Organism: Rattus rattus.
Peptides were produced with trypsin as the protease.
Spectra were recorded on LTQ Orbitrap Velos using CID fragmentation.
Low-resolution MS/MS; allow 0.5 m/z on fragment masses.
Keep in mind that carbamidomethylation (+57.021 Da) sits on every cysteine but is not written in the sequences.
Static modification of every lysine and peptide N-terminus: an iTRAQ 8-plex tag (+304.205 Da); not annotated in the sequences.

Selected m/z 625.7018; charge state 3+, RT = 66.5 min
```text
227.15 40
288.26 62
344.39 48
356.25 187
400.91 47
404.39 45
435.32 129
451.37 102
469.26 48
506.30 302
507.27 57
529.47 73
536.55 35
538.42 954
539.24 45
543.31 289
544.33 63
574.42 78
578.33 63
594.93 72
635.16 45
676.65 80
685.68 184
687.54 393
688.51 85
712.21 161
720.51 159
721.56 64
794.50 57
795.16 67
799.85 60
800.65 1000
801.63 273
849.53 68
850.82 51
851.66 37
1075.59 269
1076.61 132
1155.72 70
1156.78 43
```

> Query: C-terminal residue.
Arginine, i.e. R.

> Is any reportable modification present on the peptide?
Affirmative: oxidation on M12.

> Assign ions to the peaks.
[(288.26, "y2"), (435.32, "y3"), (506.30, "y4"), (720.51, "y6"), (849.53, "y7"), (1075.59, "y9"), (538.42, "y9²⁺"), (594.93, "y10²⁺"), (404.39, "b1"), (574.42, "b3"), (687.54, "b4"), (800.65, "b5"), (1155.72, "b8"), (578.33, "b8²⁺"), (635.16, "b9²⁺"), (685.68, "b10²⁺"), (794.50, "b12²⁺"), (529.47, "y9-H2O²⁺"), (676.65, "b10-H2O²⁺"), (712.21, "b11-H2O²⁺"), (507.27, "y4 M+1"), (688.51, "b4 M+1"), (721.56, "y6 M+1"), (801.63, "b5 M+1"), (1076.61, "y9 M+1"), (1156.78, "b8 M+1")]

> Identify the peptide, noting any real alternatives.
* VLGLLPEEITAM(ox)LR, probability 99%

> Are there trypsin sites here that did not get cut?
Count: 0.

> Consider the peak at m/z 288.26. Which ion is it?
For m/z 288.26, the assignment is y2: the last 2 residues (LR), charge 1+.

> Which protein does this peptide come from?
Myosin heavy chain 14 (Myh14, A0A8I6A9A3, Rattus norvegicus), residues 358 to 371.